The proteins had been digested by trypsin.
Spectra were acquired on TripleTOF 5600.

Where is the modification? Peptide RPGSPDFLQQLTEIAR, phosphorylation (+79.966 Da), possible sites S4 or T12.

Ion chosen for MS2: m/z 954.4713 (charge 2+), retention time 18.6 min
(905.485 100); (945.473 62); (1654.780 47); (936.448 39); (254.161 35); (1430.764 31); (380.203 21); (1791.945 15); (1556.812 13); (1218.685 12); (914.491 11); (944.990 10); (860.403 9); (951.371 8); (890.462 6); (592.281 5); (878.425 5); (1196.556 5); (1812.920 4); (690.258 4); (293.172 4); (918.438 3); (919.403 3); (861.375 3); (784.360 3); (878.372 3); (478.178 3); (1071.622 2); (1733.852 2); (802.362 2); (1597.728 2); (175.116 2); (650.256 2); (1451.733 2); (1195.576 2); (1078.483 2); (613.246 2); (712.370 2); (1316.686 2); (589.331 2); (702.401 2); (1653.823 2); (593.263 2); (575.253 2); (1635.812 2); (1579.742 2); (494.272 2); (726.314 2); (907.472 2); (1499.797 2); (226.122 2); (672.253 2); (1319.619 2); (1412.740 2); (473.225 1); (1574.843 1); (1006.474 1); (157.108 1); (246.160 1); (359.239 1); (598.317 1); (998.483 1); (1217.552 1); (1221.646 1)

What is seen for b6 at 690.258, y10 at 1218.685 and y12 at 1430.764 fits S4 and does not fit T12. The modification is assigned to S4: RPGS(+79.97)PDFLQQLTEIAR.

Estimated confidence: near certain
Marked peaks:
y1 +R 175.116
y2 +A 246.160
y3 +I 359.239
y5 +TE 589.331
y6 +L 702.401
y9 +LQQ 1071.622
y10 +F 1218.685
y12 +PD 1430.764
y14 +GS(+79.97) 1654.780
b2 +RP 254.161
b4 +GS(+79.97) 478.178
b6 +PD 690.258
b9 +FLQ 1078.483
b11 +QL 1319.619
b15 1733.852
y1-H2O 157.108
y11-NH3 1316.686
y12-H2O 1412.740
y13-H3PO4 1499.797
y13-H2O 1579.742
y14-H3PO4 1556.812
b3-H2O 293.172
b4-H3PO4 380.203
b6-H3PO4 592.281
b6-H2O 672.253
b11-H3PO4 1221.646
b13-H3PO4 1451.733
p-H3PO4++ 905.485
p-H2O++ 945.473